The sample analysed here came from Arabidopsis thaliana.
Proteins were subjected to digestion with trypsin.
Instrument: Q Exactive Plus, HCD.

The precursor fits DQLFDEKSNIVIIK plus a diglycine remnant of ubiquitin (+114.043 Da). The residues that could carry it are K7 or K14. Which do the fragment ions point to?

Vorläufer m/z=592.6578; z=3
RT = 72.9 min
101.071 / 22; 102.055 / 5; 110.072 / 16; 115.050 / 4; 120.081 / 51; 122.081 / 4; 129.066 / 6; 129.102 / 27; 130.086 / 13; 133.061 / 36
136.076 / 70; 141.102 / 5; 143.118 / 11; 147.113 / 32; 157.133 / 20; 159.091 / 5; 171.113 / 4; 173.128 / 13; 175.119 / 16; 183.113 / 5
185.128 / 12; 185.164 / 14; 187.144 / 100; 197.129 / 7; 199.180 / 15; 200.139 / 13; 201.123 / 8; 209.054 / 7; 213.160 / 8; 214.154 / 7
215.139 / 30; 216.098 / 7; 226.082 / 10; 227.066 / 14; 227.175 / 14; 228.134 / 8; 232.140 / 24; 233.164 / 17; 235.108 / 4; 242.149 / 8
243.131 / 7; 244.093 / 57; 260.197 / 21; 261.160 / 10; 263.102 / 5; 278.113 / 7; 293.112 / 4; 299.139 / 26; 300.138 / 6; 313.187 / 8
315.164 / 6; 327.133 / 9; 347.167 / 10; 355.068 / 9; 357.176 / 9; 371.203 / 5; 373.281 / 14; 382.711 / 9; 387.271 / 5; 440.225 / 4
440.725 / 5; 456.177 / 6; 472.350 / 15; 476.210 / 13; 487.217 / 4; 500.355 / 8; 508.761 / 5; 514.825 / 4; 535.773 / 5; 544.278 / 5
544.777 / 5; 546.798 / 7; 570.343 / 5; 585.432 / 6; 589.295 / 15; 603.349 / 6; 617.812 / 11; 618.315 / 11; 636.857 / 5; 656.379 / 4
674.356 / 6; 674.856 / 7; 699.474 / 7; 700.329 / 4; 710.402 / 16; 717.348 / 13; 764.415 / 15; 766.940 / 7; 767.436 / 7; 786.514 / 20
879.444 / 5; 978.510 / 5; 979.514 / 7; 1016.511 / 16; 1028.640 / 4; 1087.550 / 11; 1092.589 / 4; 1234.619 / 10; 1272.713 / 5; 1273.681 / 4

Putting the modification on K7 matches y1 at 147.113, y3++ at 187.144 and y2 at 260.197; putting it on K14 does not. DQLFDEK(gg)SNIVIIK, with K7 as the site.

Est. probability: 0.99
What each peak is: 187.144 y3++, 244.093 b2, 120.081 immonium F, 147.113 y1, 129.102 y1-H2O, 101.071 immonium Q, 260.197 y2, 786.514 y7, 710.402 y11++, 472.350 y4, 227.066 b2-NH3, 373.281 y3, 130.086 y1-NH3, 226.082 b2-H2O, 357.176 b3, 767.436 y12++ 13C, 699.474 y6, 766.940 y12++, 216.098 a2, 315.164 internal-SNI, 585.432 y5, 570.343 y9-H2O++, 636.857 y10++, 102.055 immonium E, 1272.713 y10, 1028.640 y8, 514.825 y8++, 487.217 b4-NH3